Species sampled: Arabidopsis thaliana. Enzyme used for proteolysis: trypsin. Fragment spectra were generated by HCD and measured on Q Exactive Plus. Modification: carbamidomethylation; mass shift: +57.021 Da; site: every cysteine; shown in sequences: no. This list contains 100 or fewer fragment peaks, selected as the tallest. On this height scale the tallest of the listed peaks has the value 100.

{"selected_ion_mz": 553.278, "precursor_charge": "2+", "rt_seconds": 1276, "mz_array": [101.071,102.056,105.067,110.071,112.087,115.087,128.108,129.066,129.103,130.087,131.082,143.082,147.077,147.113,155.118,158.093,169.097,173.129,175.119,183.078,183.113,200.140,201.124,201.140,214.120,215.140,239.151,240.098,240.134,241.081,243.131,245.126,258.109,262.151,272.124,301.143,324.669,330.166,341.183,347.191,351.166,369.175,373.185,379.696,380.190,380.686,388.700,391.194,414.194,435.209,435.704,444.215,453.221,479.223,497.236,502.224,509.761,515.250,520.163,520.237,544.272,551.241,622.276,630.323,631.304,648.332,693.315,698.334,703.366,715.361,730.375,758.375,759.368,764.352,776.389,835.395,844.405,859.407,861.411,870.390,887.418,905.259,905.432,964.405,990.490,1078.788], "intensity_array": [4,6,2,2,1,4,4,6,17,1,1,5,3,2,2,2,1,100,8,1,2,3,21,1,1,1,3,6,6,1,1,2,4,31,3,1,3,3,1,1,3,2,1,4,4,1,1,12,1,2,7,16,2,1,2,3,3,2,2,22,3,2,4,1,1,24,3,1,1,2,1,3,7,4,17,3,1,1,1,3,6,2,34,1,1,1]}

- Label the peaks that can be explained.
  101.071 Q immonium, 102.056 E immonium, 112.087 R-NH3 immonium, 158.093 y1-NH3, 173.129 a2, 175.119 y1, 183.113 b2-H2O, 201.124 b2, 240.098 EQ-H2O internal, 245.126 y2-NH3, 258.109 EQ internal, 262.151 y2, 324.669 y5++, 330.166 b3, 373.185 y3-H2O, 379.696 y6-H2O++, 388.700 y6++, 391.194 y3, 414.194 b7-NH3++, 444.215 y7-H2O++, 453.221 y7++, 502.224 y4-H2O, 509.761 y8++, 515.250 EQKE internal, 520.237 y4, 544.272 parent-H2O++, 630.323 y5-H2O, 631.304 y5-NH3, 648.332 y5, 698.334 b6-NH3, 715.361 b6, 758.375 y6-H2O, 759.368 y6-NH3, 776.389 y6, 844.405 b7, 887.418 y7-H2O, 905.432 y7

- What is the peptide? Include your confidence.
  1. SIEQKEESR (very high, 99%)